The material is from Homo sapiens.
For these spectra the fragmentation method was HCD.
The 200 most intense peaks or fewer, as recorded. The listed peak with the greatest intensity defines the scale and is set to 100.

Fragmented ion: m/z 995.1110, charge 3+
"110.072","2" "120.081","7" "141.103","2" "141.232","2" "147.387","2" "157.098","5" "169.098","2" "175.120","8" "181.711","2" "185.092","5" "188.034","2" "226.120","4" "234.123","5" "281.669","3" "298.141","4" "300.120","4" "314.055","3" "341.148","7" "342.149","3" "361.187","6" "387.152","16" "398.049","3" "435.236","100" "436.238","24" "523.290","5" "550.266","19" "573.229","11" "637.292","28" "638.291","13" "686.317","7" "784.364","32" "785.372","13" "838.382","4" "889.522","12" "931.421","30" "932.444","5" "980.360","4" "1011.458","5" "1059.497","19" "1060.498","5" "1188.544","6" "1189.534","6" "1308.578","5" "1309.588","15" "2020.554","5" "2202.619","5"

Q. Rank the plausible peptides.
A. SPSDWITSHPEAPQDFEQFFSDPYR (confidence 99%)

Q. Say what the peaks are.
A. 110.072: Imm-H, 120.081: Imm-F, 141.103: internal AP-CO, 157.098: a2, 169.098: internal AP, 175.120: y1, 185.092: b2, 226.120: internal PQ, 298.141: internal PEA, 300.120: internal PSD, 341.148: internal PQD, 342.149: internal PQD M+1, 387.152: b4, 435.236: y3, 436.238: y3 M+1, 550.266: y4, 573.229: b5, 637.292: y5, 638.291: y5 M+1, 686.317: b6, 784.364: y6, 785.372: y6 M+1, 838.382: y13^2, 931.421: y7, 1011.458: b9, 1059.497: y8, 1060.498: y8 M+1, 1188.544: y9, 1308.578: b12

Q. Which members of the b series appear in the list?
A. b2, b4, b5, b6, b9 and b12.

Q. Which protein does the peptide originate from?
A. Archaemetzincin-2 (AMZ2, Q86W34), residues 55 to 79.

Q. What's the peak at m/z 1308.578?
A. The m/z 1308.578 peak is b12, meaning the first 12 residues (SPSDWITSHPEA), charge 1+.

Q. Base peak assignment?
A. The peak at m/z 435.236 is the ion y3, which here means the last 3 residues (PYR), charge 1+.